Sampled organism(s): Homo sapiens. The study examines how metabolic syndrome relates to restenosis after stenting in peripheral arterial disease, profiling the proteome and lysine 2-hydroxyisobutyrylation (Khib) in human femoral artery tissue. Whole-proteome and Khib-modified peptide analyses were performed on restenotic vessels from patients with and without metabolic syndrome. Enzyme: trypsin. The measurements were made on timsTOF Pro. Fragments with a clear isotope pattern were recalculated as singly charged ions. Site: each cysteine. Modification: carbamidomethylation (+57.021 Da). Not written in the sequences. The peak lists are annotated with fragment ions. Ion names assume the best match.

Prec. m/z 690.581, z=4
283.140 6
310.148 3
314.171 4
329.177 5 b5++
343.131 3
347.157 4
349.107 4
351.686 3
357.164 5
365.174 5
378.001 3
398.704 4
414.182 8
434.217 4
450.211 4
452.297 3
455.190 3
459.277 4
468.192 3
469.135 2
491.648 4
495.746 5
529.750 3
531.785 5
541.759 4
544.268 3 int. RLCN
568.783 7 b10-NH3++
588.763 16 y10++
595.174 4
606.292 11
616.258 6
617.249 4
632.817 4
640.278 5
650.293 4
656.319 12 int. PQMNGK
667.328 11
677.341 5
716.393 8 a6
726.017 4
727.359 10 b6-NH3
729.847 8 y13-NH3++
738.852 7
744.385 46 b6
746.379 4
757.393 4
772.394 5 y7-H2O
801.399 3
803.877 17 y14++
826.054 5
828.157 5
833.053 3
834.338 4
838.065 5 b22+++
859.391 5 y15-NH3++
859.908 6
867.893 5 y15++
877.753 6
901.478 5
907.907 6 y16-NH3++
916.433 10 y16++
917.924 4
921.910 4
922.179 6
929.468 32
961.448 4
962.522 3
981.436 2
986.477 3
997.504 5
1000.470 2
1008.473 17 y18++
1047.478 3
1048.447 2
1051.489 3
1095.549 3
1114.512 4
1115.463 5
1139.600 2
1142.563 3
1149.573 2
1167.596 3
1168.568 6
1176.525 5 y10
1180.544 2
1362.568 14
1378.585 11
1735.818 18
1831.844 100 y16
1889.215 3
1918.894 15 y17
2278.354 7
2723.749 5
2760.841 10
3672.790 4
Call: IRLCNSPSPQMNGKPCEGEARETK
Est. probability: 0.90
Other contenders: none in contention
Mods: only the fixed ones; Molecular formula: C111H187N37O39S3; Theoretical neutral mass: 2758.2949 Da; Species: Homo sapiens; Measured neutral mass: 2758.295 Da; Residues the ladder does not order: I1-N5, M11-K14, P15-E22, T23-K24